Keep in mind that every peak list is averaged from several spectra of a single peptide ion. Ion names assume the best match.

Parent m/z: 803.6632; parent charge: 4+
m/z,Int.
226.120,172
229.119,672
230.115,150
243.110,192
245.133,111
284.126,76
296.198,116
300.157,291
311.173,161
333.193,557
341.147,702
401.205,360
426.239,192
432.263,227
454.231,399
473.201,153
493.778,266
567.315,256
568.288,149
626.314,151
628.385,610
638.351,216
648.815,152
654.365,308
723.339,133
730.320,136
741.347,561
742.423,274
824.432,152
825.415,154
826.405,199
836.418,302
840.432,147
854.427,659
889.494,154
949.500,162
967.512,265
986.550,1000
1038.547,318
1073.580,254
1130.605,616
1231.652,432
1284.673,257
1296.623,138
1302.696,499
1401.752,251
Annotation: internal-PQ 226.120 | b2 229.119 | internal-ATG 230.115 | internal-PF 245.133 | internal-PVV 296.198 | b3 300.157 | internal-NPV 311.173 | y2 333.193 | internal-PQD 341.147 | b4 401.205 | y3 432.263 | internal-PQDI 454.231 | y8++ 493.778 | internal-PQDII 567.315 | b6 626.314 | y5 628.385 | internal-PQDIIA 638.351 | internal-PFNPVV 654.365 | b7-H2O 723.339 | b7 741.347 | y6 742.423 | b8-H2O 836.418 | b8 854.427 | y7 889.494 | b9-H2O 949.500 | b9 967.512 | y8 986.550 | b10 1038.547 | y9 1073.580 | y10 1130.605 | y11 1231.652 | y12-H2O 1284.673 | y12 1302.696 | y13 1401.752
Best hit: VEATPQDIIAWTEGN[Deamidated]ALVATGSPFNPVVWK
Probability correct: 99%
Formula: C148H223N35O45; Theoretical neutral mass: 3210.6237 Da; Source protein: NAD-dependent malic enzyme (maeA, P26616); Residues: 423-452

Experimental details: This sample is of Escherichia coli origin. Note that fragmentation was by HCD.